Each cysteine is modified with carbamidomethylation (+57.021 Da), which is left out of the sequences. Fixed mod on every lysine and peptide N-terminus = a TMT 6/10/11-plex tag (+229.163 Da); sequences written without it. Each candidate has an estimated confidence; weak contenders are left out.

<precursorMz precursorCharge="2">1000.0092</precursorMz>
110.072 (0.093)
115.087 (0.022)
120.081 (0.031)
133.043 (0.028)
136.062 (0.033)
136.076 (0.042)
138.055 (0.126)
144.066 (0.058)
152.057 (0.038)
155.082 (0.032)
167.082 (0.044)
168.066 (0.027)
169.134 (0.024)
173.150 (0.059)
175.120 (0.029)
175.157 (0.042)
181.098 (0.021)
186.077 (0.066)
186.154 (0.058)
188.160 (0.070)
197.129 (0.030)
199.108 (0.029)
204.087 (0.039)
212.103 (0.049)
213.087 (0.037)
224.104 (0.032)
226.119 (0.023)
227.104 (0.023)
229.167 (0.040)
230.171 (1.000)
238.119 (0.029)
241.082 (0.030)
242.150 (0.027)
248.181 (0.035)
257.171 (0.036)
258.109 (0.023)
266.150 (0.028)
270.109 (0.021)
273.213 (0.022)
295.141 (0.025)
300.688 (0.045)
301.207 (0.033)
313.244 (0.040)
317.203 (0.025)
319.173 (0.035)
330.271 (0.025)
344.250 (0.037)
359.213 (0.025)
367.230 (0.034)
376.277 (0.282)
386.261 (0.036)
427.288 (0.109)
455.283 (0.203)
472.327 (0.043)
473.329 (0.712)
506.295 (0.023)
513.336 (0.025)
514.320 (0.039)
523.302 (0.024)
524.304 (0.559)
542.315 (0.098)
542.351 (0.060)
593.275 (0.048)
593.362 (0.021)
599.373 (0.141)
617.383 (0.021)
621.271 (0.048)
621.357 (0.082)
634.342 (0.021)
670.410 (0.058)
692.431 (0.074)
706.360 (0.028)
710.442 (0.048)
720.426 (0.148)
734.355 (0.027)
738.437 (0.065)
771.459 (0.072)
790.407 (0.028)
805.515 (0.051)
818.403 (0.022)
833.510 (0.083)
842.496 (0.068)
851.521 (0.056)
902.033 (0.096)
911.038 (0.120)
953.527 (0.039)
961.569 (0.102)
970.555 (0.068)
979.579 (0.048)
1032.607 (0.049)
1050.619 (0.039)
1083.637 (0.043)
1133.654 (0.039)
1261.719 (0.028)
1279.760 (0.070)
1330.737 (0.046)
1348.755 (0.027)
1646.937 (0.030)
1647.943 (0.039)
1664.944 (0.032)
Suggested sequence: PQS(+79.97)PVIQATAGS(+79.97)PK (0.99)
Mods: phosphorylation on S3 and phosphorylation on S12; Calculated mass: 1997.9994 Da; Precursor error: +2.2 ppm; Source protein: Brefeldin A-inhibited guanine nucleotide-exchange protein 2 (Arfgef2, A2A5R2); Protein's organism: Mus musculus
Marked peaks:
169.134 → internal PV-CO
197.129 → internal PV
230.171 → whole tag
242.150 → internal IQ
376.277 → y1
427.288 → a2
455.283 → b2
473.329 → y2
524.304 → b3-H3PO4
542.315 → y9-H3PO4^2+
542.351 → y3-H3PO4
599.373 → y4-H3PO4
621.357 → b4-H3PO4
670.410 → y5-H3PO4
720.426 → b5-H3PO4
771.459 → y6-H3PO4
790.407 → a5
818.403 → b5
833.510 → b6-H3PO4
842.496 → y7-H3PO4
961.569 → b7-H3PO4
970.555 → y8-H3PO4
1032.607 → b8-H3PO4
1083.637 → y9-H3PO4
1133.654 → b9-H3PO4
1261.719 → b11-H3PO4
1279.760 → y11-H3PO4

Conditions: Biological source: Mus musculus. Experimental condition: strain: C57BL/6J; material: pancreatic islets.